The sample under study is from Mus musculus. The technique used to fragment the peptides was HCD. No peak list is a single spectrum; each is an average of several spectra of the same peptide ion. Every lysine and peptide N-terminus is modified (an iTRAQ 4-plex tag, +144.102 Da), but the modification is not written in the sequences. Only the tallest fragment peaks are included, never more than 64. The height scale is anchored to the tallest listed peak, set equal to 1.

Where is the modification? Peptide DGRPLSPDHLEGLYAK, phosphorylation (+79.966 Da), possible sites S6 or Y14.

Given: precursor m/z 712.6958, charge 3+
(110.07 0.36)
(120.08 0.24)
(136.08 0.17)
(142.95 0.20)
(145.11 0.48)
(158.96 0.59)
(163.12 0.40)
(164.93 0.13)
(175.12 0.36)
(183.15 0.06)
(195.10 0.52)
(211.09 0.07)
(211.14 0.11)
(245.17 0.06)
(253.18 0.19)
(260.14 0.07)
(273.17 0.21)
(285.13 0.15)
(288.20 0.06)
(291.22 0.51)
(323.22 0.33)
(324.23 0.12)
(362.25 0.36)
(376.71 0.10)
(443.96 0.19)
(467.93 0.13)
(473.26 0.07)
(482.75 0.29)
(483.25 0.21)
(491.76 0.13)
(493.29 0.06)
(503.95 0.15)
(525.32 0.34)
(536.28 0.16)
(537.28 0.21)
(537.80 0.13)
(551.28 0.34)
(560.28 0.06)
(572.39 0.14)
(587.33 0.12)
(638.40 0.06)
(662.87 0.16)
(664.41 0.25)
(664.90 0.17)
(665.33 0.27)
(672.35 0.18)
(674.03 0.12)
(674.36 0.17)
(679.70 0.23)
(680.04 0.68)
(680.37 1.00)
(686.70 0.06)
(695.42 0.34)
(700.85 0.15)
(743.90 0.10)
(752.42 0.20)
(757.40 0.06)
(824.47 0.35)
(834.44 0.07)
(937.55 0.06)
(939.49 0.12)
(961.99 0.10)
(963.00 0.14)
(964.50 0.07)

The ion evidence from y3 at 525.32, y5 at 695.42 and y6 at 824.47 matches a modified S6 and not a modification on Y14. The modification is on S6: DGRPLS[Phospho]PDHLEGLYAK.

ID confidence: 99%
Explained peaks: immonium H = 110.07; immonium Y = 136.08; tag ion = 145.11; b1 = 260.14; y1 = 291.22; y2 = 362.25; b6-H3PO4(2+) = 376.71; b3 = 473.26; b8-H3PO4(2+) = 482.75; b8-H3PO4(2+)+i = 483.25; y3 = 525.32; b9-H3PO4(2+) = 551.28; y4 = 638.40; b11-H3PO4(2+) = 672.35; precursor-H3PO4(3+) = 680.04; precursor-H3PO4(3+)+i = 680.37; y5 = 695.42; b12-H3PO4(2+) = 700.85; b6-H3PO4 = 752.42; b13-H3PO4(2+) = 757.40; y6 = 824.47; y7 = 937.55; b8-H3PO4 = 964.50